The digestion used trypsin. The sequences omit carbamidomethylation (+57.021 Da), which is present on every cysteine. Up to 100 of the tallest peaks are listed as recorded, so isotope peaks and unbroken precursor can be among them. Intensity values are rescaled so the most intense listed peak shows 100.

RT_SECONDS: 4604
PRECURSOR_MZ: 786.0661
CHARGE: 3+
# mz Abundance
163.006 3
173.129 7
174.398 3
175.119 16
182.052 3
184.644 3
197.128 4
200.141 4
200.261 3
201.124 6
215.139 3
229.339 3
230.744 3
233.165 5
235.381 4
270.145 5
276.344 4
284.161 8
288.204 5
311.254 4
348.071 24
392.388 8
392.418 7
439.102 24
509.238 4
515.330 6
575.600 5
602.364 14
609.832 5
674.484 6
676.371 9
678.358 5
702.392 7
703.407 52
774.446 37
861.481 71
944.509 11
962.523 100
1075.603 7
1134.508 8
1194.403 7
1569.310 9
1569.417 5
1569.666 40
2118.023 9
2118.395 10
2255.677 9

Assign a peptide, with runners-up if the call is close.
LSTVDSSTEVDFITSATSNILR
Chance of being right: 0.99

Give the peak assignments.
{"173.13": "a2+", "175.12": "y1+", "197.13": "int. IT-H2O", "201.12": "b2+", "215.14": "int. IT", "284.16": "b3-H2O+", "288.20": "y2+", "515.33": "y4+", "602.36": "y5+", "703.41": "y6+", "774.45": "y7+", "861.48": "y8+", "944.51": "y9-H2O+", "962.52": "y9+", "1075.60": "y10+", "1134.51": "b11+"}

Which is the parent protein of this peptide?
Protein kinase domain-containing protein (A0A5K4F6K2), residues 210 to 231.

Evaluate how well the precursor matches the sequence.
The calculated m/z equals 786.0675; accordingly, the error equals -1.7 ppm.

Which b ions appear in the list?
b2 and b11.

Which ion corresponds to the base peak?
m/z 962.523 is due to y9+, that is, the last 9 residues (TSATSNILR), charge 1+.